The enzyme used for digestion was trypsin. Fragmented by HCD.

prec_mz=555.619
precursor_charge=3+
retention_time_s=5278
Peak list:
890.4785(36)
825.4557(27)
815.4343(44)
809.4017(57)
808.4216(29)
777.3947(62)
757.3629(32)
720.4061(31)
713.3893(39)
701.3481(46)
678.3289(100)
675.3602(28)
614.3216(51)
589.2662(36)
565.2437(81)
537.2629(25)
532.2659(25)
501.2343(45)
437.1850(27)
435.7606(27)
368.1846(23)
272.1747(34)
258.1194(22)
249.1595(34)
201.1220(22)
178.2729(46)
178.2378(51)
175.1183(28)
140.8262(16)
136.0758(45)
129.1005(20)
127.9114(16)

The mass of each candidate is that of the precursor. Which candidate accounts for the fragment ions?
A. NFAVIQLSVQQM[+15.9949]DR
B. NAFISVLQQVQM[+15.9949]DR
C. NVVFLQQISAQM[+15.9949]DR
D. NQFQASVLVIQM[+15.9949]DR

Option D. The counts of b and y ions that match are 3 for A, 3 for B, 3 for C and 7 for D.

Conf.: near certain
Peak annotations: 678.33 [y5], 565.24 [y4], 777.39 [y6], 589.27 [b5], 890.48 [y7], 757.36 [b7-H2O], 175.12 [y1], 437.19 [y3]